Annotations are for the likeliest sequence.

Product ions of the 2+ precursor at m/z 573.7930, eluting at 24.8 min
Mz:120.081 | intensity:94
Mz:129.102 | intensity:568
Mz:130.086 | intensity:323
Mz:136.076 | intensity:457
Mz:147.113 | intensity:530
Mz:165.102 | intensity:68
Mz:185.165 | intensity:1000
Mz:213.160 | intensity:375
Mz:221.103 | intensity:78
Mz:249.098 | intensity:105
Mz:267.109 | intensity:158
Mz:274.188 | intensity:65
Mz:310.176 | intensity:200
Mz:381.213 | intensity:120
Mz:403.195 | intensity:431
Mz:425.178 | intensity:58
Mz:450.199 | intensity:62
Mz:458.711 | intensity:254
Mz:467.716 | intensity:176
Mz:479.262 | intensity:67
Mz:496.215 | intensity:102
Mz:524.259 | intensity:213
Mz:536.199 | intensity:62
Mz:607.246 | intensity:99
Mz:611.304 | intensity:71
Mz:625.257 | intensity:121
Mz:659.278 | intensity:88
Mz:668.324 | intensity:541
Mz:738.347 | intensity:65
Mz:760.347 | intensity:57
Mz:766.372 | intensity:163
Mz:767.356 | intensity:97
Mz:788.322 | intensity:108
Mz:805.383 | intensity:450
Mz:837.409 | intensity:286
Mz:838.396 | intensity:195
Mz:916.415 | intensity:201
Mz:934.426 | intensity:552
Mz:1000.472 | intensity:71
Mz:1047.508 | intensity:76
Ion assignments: y1 +K at 147.113; y2 +Y at 310.176; y3 +A at 381.213; y5 +TE at 611.304; y6 +G at 668.324; y7 +H at 805.383; y7²⁺ at 403.195; y8 +E at 934.426; y8²⁺ at 467.716; y9 +I at 1047.508; y9²⁺ at 524.259; b2 +VI at 213.160; b4 +EH at 479.262; b7 +GTE at 766.372; b8 +A at 837.409; b9 +Y at 1000.472; y1-H2O at 129.102; y1-NH3 at 130.086; y8-H2O at 916.415; y8-H2O²⁺ at 458.711; a2 at 185.165; internal EH-H2O at 249.098; internal EH at 267.109; internal EHGT at 425.178; Imm-Y at 136.076
Best match: VIEHGTEAYK
Confidence: very strong
Mods: none
Calculated mass: 1145.5717 Da
Explained intensity: 85%
Bond coverage: 8 of 9
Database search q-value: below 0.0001
Protein: Amidohydrolase, imidazolonepropionase (Ferpe_0662, H9UB97)
Protein's organism: Fervidobacterium pennivorans
Observed mass: 1145.571 Da
Specificity: one end was not made by the enzyme
Order not shown by the fragments: T6-E7

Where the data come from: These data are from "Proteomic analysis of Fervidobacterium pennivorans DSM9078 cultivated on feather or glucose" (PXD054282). Taxonomy: Fervidobacterium pennivorans DSM 9078. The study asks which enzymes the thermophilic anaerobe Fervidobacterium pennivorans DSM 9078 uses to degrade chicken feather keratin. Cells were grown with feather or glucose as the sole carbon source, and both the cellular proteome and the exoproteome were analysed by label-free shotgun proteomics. The protein sample was treated with trypsin for digestion. The instrument was Orbitrap Exploris 480.